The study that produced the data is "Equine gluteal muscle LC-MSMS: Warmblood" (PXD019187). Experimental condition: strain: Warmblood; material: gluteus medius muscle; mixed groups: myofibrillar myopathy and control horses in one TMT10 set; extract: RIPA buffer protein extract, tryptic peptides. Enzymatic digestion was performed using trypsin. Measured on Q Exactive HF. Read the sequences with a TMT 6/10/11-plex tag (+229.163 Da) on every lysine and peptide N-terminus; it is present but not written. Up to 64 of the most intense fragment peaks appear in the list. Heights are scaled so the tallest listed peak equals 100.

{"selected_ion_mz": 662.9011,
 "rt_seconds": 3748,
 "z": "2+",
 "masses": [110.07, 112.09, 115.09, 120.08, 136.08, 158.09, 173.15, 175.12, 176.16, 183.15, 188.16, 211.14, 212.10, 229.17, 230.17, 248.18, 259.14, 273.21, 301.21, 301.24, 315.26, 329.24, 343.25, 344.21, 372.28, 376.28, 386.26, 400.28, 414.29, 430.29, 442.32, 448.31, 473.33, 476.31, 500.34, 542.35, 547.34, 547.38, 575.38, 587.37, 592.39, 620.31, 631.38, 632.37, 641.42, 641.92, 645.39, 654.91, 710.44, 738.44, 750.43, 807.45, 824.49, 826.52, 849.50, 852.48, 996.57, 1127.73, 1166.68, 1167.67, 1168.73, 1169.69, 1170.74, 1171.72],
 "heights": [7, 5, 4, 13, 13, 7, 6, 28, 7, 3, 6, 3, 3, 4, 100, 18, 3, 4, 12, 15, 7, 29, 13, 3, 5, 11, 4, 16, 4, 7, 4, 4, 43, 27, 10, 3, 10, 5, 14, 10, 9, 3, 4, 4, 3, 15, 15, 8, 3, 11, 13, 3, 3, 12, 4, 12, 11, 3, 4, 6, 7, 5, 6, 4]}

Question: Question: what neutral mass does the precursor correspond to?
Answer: 1323.788 Da, found by subtracting 1.00728 from the m/z and multiplying the difference by 2.

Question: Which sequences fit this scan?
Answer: VFVYNPK
Confidence: near certain, 99%
Lower-ranked matches: n/a

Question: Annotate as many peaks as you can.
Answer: {"imm(F)": 120.08, "imm(Y)": 136.08, "intact tag": 230.17, "a1": 301.24, "b1": 329.24, "y1": 376.28, "a2": 448.31, "y2": 473.33, "b2": 476.31, "a3": 547.38, "b3": 575.38, "y3": 587.37, "a4": 710.44, "b4": 738.44, "y4": 750.43, "a5": 824.49, "y5": 849.50, "b5": 852.48, "y6": 996.57}

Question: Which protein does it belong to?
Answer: Kelch-like protein 41 (KLHL41, F6W4S0), residues 489 to 495.

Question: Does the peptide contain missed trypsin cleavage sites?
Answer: It has none.

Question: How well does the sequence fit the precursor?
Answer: Computed m/z 662.9051, giving -6.0 ppm error.